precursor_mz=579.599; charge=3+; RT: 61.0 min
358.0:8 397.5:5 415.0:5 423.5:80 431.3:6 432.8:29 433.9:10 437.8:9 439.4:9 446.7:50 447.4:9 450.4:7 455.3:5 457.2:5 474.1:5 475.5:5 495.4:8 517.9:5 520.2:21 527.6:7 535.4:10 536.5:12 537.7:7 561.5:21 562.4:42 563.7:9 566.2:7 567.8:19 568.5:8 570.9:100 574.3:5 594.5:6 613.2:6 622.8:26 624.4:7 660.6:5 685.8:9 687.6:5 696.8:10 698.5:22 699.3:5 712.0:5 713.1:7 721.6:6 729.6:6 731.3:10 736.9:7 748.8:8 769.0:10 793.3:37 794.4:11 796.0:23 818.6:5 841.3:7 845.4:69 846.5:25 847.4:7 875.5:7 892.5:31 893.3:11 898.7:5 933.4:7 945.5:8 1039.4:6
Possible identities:
#1 YTEIGNDVFMQYEK (prob. 90%)
Modified residues: none | Chemical formula: C78H113N17O26S | Monoisotopic mass: 1735.7763 Da | Share of listed intensity explained: 44% | Bonds covered: 7 of 13 | Protein: Alanine--tRNA ligase (alaS, A0A1M5ZIY5) | Protein positions: 198-211 | Organism: Butyrivibrio fibrisolvens | Observed mass: 1735.775 Da
Fragment ions:
- 423.5: y6++
- 845.4: y6
- 446.7: b8++
- 793.3: b7
- 892.5: b8
- 846.5: y6 isotope
- 796.0: b13++
- 698.5: y5
- 520.2: b9++
- 893.3: b8 isotope
- 794.4: b7 isotope
- 731.3: b12++
- 439.4: y3
- 437.8: b8-H2O++
- 736.9: y12++

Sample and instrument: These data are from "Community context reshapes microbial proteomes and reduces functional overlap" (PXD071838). Proteins were proteolysed with trypsin. Fragmentation: CID. Fragments were measured at unit resolution, so match them within 0.5 m/z.